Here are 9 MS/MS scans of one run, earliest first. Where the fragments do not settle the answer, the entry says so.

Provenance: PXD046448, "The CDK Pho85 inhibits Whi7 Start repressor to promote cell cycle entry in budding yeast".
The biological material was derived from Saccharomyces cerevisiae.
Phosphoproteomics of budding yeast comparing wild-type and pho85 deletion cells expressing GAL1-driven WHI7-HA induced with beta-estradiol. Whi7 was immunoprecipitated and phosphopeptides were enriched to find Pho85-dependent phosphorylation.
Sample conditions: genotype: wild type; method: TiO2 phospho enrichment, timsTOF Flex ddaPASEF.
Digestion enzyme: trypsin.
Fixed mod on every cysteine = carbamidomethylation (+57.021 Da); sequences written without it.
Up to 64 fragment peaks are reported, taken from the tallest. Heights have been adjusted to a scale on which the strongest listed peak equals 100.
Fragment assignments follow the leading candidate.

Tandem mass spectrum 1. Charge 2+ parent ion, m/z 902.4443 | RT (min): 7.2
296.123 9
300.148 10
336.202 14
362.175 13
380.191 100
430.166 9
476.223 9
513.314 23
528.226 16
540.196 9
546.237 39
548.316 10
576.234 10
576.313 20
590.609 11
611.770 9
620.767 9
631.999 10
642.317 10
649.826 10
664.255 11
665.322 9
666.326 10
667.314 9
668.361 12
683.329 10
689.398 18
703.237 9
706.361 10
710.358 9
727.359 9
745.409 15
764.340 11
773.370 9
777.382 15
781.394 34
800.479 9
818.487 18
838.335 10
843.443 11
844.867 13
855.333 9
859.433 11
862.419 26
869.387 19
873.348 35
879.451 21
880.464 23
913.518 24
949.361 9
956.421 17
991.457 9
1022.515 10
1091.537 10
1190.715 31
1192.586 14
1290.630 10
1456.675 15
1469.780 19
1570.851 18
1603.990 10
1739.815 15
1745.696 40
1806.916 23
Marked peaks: 546.237 y5, 873.348 y8 +PDD, 380.191 b3 +ELH, 576.313 b5 +PV, 689.398 b6 +L, 528.226 y5-18, 855.333 y8-18, 800.479 b7-17, 913.518 b8-18, 727.359 b13-17^2, 777.382 b14-18^2, 548.316 a5, 540.196 internal PDDPD
Top hit: ELHPVLKNPDDPDTVD
Probability: 0.85
Monoisotopic mass: 1802.8687 Da
Organism: Homo sapiens

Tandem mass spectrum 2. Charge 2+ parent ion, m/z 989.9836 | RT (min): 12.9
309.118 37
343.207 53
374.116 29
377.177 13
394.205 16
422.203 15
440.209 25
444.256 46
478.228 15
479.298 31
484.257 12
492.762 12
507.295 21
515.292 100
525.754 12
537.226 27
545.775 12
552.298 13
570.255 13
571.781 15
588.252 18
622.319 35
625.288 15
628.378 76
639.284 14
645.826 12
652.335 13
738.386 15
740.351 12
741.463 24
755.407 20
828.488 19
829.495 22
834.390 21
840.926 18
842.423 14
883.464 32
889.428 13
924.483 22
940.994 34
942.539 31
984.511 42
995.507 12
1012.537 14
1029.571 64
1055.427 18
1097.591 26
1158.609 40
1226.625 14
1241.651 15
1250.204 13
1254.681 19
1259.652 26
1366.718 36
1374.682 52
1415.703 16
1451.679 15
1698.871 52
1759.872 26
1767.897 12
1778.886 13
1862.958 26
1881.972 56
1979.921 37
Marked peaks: 343.207 y3 +PAR, 444.256 y4 +T, 515.292 y5 +A, 628.378 y6 +L, 741.463 y7 +L, 828.488 y8 +S, 942.539 y9 +N, 1029.571 y10 +S, 1158.609 y11 +E, 1259.652 y12 +T, 1374.682 y13 +D, 1698.871 y16 +PNL, 1012.537 y10-17, 1241.651 y12-18, 840.926 y16-18^2, 1767.897 y17-98, 394.205 b4-98, 507.295 b5-98, 588.252 b5-17, 622.319 b6-98, 940.994 parent-98^2
Top hit: IS[Phospho]PNLDTESNSLLATPAR
Probability: 0.99
Monoisotopic mass: 1977.9409 Da
Organism: Saccharomyces cerevisiae

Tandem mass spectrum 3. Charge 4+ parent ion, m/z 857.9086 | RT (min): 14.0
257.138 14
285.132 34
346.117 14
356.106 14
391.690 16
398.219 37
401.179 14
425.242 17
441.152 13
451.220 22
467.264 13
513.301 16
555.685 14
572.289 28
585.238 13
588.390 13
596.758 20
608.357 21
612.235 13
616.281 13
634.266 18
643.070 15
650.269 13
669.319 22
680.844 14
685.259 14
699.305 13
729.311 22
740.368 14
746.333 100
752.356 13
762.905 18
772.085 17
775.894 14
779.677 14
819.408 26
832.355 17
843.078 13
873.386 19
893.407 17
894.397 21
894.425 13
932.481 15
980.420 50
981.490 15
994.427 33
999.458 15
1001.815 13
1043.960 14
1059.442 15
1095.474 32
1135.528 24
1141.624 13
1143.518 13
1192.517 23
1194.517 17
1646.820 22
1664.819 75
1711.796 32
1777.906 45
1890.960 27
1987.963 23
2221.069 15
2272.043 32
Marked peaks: 746.333 y6, 893.407 y7 +F, 980.420 y8 +S, 1095.474 y9 +D, 1192.517 y10 +P, 596.758 y10^2, 285.132 b2 +HF, 398.219 b3 +L, 608.357 b5 +PI, 775.894 b13^2, 1664.819 b14 +N, 1777.906 b15 +I, 729.311 y6-17, 873.386 y15-18^2, 1646.820 b14-18, 257.138 a2
Top hit: HFLPILQQYHDTGNINETNPDSFPTDEER with an M+1 precursor
Probability: 0.80
Alternatives: HFLPILQQYHDTGNINETN[Deamidated]PDSFPTDEER (0.05)
A deamidated peptide is hard to tell from a heavier isotope of the unmodified one.
Organism: Saccharomyces cerevisiae

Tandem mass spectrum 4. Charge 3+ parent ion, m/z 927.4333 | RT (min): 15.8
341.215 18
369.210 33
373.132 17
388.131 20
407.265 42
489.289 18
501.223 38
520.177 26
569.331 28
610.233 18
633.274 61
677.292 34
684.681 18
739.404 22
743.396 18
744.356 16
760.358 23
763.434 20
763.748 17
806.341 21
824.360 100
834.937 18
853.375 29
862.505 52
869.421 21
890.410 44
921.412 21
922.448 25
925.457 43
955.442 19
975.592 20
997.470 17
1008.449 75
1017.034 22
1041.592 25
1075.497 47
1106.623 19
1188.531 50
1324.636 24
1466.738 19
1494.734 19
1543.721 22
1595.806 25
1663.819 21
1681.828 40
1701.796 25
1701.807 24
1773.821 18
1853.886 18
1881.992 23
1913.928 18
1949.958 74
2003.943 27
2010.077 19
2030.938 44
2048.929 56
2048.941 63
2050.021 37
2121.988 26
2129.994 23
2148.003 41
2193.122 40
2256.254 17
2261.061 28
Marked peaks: 633.274 y5, 677.292 b6, 824.360 b7 +F, 921.412 b8 +P, 1008.449 b9 +S, 890.410 b16^2, 2048.941 b19 +PTA, 2148.003 b20 +V, 2261.061 b21 +I, 373.132 y3-18, 760.358 b7-64, 806.341 b7-18, 1188.531 b11-98, 1681.828 b16-98, 2030.938 b19-18, 2050.021 b20-98, 2129.994 b20-18, 407.265 internal PPLV
Top hit: SKNAEM[Oxidation]FPSPT[Phospho]PPLVSPTAVIEEEN
Probability: 0.65
Alternatives: SKNAEM[Oxidation]FPSPTPPLVS[Phospho]PTAVIEEEN (0.25)
The site of the modification is ambiguous.
Organism: Saccharomyces cerevisiae

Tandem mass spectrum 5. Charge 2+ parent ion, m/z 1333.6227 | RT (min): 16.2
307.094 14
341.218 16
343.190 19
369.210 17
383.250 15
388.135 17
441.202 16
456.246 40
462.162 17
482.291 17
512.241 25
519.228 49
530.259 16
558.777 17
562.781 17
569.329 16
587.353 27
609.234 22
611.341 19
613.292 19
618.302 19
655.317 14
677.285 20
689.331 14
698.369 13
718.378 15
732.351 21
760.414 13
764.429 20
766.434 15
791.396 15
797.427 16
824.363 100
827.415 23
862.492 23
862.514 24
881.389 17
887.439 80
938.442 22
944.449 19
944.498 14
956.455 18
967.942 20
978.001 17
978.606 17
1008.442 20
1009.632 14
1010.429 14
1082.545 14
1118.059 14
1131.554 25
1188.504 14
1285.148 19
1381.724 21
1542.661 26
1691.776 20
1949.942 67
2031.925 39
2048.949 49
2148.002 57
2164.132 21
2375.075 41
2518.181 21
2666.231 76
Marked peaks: 519.228 y4, 618.302 y5 +V, 689.331 y6 +A, 887.439 y8 +PT, 530.259 b5, 677.285 b6 +M[Oxidation], 824.363 b7 +F, 1008.442 b9 +PS, 2048.949 b19, 2148.002 b20 +V, 388.135 y3-18, 956.455 y9-18, 512.241 b5-18, 613.292 b6-64, 944.449 b9-64, 881.389 b16-18^2, 2031.925 b19-17, 2666.231 parent, 369.210 internal PTAV, 462.162 internal NAEM[Oxidation], 611.341 internal PTAVIE
Top hit: SKNAEM[Oxidation]FPSPT[Phospho]PPLVSPTAVIEEE
Probability: 0.55
Alternatives: SKNAEM[Oxidation]FPSPTPPLVS[Phospho]PTAVIEEE (0.35)
The site of the modification is ambiguous.
Organism: Saccharomyces cerevisiae

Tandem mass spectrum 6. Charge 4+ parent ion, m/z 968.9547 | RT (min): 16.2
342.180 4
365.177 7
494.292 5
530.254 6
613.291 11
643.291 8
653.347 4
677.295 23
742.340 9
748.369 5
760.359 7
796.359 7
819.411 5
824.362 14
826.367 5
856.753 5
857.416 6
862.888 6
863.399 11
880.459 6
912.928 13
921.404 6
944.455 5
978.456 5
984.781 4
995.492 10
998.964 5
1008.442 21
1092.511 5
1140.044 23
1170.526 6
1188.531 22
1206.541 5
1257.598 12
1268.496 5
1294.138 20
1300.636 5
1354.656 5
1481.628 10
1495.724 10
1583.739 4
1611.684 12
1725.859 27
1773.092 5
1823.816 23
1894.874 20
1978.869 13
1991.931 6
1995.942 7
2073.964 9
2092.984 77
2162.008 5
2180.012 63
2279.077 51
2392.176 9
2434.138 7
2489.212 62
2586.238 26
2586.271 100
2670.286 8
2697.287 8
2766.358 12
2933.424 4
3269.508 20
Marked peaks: 880.459 y7, 995.492 y8 +D, 1611.684 y13, 862.888 y14^2 +I, 1823.816 y15 +V, 1894.874 y16 +A, 1995.942 y17 +T, 2092.984 y18 +P, 2180.012 y19 +S, 2279.077 y20 +V, 1140.044 y20^2, 760.359 y20^3, 2392.176 y21 +L, 2489.212 y22 +P, 2586.271 y23 +P, 530.254 b5, 677.295 b6 +M[Oxidation], 824.362 b7 +F, 921.404 b8 +P, 1008.442 b9 +S, 978.456 y8-17, 1092.511 y9-18, 1206.541 y10-18, 1978.869 y17-17, 2162.008 y19-18, 2766.358 y25-98, 613.291 b6-64, 857.416 b8-64, 1188.531 b11-98, 1268.496 b11-18, 643.291 b12-98^2, 1495.724 b14-98, 748.369 b14-98^2
Top hit: SKNAEM[Oxidation]FPSPT[Phospho]PPLVSPTAVIEEENDDSVREFSR with an M+1 precursor
Probability: 0.85
Alternatives: SKNAEM[Oxidation]FPS[Phospho]PTPPLVSPTAVIEEENDDSVREFSR with an M+1 precursor (0.15)
The site of the modification is ambiguous.
Monoisotopic mass: 3870.7659 Da
Organism: Saccharomyces cerevisiae

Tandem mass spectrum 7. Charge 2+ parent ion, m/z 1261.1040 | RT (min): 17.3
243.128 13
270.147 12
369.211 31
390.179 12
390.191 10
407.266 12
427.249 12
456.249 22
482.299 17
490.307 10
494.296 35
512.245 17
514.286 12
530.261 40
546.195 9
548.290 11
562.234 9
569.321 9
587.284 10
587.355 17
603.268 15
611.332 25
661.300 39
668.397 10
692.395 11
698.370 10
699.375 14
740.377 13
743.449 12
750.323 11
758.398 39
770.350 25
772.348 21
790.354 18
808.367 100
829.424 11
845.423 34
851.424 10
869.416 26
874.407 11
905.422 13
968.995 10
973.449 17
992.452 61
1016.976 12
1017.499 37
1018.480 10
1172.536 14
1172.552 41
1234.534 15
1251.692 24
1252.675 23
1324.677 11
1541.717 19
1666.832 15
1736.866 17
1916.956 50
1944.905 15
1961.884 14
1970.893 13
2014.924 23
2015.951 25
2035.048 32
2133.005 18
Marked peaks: 390.191 y3 +IEE, 758.398 y7, 845.423 y8 +S, 1251.692 y12, 530.261 b5, 661.300 b6 +M, 808.367 b7 +F, 905.422 b8 +P, 992.452 b9 +S, 1961.884 b18, 1016.976 b19^2 +A, 740.377 y7-18, 512.245 b5-18, 790.354 b7-18, 1172.536 b11-98, 1944.905 b18-17, 2014.924 b19-18, 2015.951 b19-17, 270.147 internal PTA, 407.266 internal PPLV, 482.299 internal PTAVI, 494.296 internal PPLVS
Top hit: SKNAEMFPSPT[Phospho]PPLVSPTAVIEE
Probability: 0.98
Monoisotopic mass: 2520.1859 Da
Organism: Saccharomyces cerevisiae

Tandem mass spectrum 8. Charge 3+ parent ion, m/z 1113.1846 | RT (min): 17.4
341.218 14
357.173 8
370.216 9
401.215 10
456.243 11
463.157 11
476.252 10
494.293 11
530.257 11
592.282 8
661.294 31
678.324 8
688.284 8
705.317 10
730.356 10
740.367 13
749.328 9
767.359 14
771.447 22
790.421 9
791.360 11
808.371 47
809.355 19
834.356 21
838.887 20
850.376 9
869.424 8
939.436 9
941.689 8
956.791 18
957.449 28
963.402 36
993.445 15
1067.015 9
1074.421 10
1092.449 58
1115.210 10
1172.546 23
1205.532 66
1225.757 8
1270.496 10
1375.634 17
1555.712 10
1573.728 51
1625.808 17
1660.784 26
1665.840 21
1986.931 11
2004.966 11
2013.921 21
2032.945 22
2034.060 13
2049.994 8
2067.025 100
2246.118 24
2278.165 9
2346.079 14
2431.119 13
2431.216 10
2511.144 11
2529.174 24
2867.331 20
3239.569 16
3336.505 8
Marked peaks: 476.252 y4, 705.317 y6 +ND, 834.356 y7 +E, 963.402 y8 +E, 1092.449 y9 +E, 1205.532 y10 +I, 1375.634 y12 +AV, 1573.728 y14 +PT, 1660.784 y15 +S, 2067.025 y19, 2529.174 y23, 401.215 b4, 530.257 b5 +E, 661.294 b6 +M, 808.371 b7 +F, 1270.496 b11, 838.887 b15^2, 2032.945 b19, 688.284 y6-17, 1074.421 y9-18, 1555.712 y14-18, 2049.994 y19-17, 2431.216 y23-98, 2511.144 y23-18, 1172.546 b11-98, 740.367 b14-98^2, 1665.840 b16-98, 2034.060 b20-98, 463.157 internal PS[Phospho]PT
Top hit: SKNAEMFPS[Phospho]PTPPLVSPTAVIEEENDDSVR with an M+1 precursor
Probability: 0.65
Alternatives: SKNAEMFPSPT[Phospho]PPLVSPTAVIEEENDDSVR with an M+1 precursor (0.30)
The site of the modification is ambiguous.
Organism: Saccharomyces cerevisiae

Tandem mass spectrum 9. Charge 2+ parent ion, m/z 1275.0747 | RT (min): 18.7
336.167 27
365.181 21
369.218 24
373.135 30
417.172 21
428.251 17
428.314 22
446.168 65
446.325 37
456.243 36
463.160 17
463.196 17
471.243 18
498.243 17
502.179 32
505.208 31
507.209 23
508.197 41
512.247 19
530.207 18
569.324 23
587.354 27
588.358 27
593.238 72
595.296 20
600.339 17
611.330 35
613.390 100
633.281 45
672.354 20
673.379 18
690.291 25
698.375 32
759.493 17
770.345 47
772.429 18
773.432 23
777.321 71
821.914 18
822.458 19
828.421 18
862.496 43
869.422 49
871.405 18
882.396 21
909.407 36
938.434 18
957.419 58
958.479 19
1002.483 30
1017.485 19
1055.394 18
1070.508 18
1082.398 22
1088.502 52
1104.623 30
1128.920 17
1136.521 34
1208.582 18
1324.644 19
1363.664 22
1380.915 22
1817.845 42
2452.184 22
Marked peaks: 633.281 y5, 1088.502 y10, 446.168 b4, 593.238 b5 +F, 690.291 b6 +P, 777.321 b7 +S, 1055.394 b9 +PT[Phospho], 1817.845 b17, 373.135 y3-18, 502.179 y4-18, 1070.508 y10-18, 957.419 b9-98, 1363.664 b13-98, 463.160 internal PSPT[Phospho], 471.243 internal VIEE, 505.208 internal EMFP
Top hit: NAEMFPSPT[Phospho]PPLVSPTAVIEEEN
Probability: 0.90
Monoisotopic mass: 2548.1444 Da
Organism: Saccharomyces cerevisiae